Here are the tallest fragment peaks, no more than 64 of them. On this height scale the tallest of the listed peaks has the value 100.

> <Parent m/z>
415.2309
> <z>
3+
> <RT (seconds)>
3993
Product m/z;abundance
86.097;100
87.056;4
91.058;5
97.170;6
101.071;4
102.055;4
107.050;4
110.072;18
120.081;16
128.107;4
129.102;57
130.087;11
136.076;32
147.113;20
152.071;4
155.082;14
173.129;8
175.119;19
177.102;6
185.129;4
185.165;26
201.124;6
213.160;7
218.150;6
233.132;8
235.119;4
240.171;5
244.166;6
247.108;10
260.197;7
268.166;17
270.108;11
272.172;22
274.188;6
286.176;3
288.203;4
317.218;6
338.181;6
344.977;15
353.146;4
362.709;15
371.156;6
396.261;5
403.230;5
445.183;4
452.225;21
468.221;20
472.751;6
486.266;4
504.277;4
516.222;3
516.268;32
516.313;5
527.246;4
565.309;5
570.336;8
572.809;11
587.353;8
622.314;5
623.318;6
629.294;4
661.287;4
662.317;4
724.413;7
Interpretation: VLSGYHALGQAK
Match probability: 99%
PTMs: none; Calculated mass: 1242.6721 Da; Mass error: -1.0 ppm; Share of listed intensity explained: 54%; Bond coverage: 9 of 11; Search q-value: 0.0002; Protein: Septin-interacting protein 1 (sip1, Q9Y103); Residues the ladder does not order: G4-Y5, G9-Q10
Annotated peaks: 86.097 (imm. L/I), 101.071 (imm. Q), 110.072 (imm. H), 129.102 (y1-H2O), 130.087 (y1-NH3), 136.076 (imm. Y), 147.113 (y1), 185.129 (internal AL), 185.165 (a2), 201.124 (y2-NH3), 213.160 (b2), 218.150 (y2), 362.709 (y7 2+), 403.230 (y4), 445.183 (internal SGYH), 472.751 (y9 2+), 516.268 (y10 2+), 516.313 (y5), 572.809 (y11 2+), 587.353 (y6), 724.413 (y7)

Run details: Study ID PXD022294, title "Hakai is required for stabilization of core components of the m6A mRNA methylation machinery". Taxonomy: Drosophila melanogaster. Experimental condition: strain: S2R+; material: cells; genotype: control knockdown (lacZ dsRNA). Peptides were produced with trypsin as the protease. Fragmentation: HCD; instrument: Q Exactive Plus.